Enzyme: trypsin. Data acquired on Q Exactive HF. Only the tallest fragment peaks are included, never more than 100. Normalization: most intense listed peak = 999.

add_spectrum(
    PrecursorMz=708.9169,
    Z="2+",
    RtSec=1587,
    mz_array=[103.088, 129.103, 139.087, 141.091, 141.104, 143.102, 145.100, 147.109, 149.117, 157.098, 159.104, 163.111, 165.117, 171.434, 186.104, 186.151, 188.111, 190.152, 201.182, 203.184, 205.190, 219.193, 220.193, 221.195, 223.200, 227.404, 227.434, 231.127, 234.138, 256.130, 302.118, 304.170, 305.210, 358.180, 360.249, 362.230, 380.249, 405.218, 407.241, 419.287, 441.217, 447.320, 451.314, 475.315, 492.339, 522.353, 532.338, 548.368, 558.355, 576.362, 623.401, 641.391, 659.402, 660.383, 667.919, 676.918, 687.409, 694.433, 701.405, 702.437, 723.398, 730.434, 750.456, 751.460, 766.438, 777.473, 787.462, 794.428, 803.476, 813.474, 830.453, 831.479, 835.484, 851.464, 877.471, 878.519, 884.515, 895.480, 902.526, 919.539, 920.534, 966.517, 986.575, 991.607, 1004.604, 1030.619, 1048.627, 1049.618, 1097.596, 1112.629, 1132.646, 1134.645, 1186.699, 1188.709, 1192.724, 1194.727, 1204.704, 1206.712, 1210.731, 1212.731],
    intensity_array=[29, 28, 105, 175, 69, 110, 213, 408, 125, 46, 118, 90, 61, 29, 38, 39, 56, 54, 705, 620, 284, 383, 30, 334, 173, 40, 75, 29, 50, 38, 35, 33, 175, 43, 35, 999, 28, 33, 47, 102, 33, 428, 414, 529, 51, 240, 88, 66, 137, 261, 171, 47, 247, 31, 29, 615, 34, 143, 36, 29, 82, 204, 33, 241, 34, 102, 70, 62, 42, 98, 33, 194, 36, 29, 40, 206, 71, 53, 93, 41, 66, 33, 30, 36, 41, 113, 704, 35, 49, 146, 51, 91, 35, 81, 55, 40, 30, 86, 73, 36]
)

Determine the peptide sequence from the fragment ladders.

The precursor ion at m/z 708.9169 carries charge 2+, so its neutral mass is 1415.819 Da.

The y ladder begins at 19.018 (water plus a proton) and is read from the C-terminus:
y1 451.314: +432.296 = K(+304.21)
y2 522.353: +71.039 = A
y3 623.401: +101.048 = T
y4 694.433: +71.032 = A
Gap between the last y ion and the whole peptide (MH+): 722.39 = unidentified residues

b series, read from the N-terminus, starting from a proton (1.007):
b1 362.230: +361.223 = G with the terminal +304.21
b2 475.315: +113.085 = L/I
b3 576.362: +101.047 = T
b4 723.398: +147.036 = M(+15.99)
b5 794.428: +71.030 = A
b6 895.480: +101.052 = T
b7 966.517: +71.037 = A
Delta mass, final b ion to full peptide (MH+ minus water): 432.30 = K(+304.21)

The matched sequence, (itraq8)-GITM(ox)ATAK(itraq8), has a theoretical mass of 1415.827 Da. The mass differences alone cannot distinguish L from I.

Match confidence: 0.99
Ion assignments: y1 451.314, y2 522.353, y3 623.401, y4 694.433, b1 362.230, b2 475.315, b3 576.362, b4 723.398, b5 794.428, b6 895.480, b7 966.517, y5-CH4SO 777.473, y6-CH4SO 878.519, y7-CH4SO 991.607, b3-H2O 558.355, b4-CH4SO 659.402, b5-CH4SO 730.434, b6-CH4SO 831.479, b6-H2O 877.471, a2 447.320, a3 548.368, a5 766.438, prec-CH4SO^2 676.918, cleaved tag 305.210